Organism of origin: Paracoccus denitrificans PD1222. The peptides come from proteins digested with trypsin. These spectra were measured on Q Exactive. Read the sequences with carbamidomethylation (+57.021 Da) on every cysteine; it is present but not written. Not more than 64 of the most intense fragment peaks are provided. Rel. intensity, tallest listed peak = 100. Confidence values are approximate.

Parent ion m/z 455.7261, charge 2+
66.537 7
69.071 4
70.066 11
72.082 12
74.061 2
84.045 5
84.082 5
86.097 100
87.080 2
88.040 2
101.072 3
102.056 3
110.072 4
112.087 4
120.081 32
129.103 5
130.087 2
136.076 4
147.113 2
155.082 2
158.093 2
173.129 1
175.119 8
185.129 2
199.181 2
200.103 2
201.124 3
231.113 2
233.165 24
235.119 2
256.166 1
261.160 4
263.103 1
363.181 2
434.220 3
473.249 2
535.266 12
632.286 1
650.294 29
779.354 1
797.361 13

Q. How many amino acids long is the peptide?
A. A total of 8 residues.

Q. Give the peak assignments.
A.
| m/z | ion |
|---|---|
| 175.119 | y1 +R |
| 363.181 | y3 +GM |
| 434.220 | y4 +A |
| 535.266 | y5 +T |
| 650.294 | y6 +D |
| 797.361 | y7 +F |
| 261.160 | b2 +IF |
| 158.093 | y1-NH3 |
| 632.286 | y6-H2O |
| 779.354 | y7-H2O |
| 233.165 | a2 |
| 263.103 | int FD |
| 74.061 | imm(T) |
| 86.097 | imm(L/I) |
| 88.040 | imm(D) |
| 112.087 | imm(R-NH3) |
| 120.081 | imm(F) |

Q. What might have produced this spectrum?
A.
1. IFDTAGMR, almost certain, 99%

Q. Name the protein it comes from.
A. GTPase Der (der, A1B4S0), residues 250 to 257.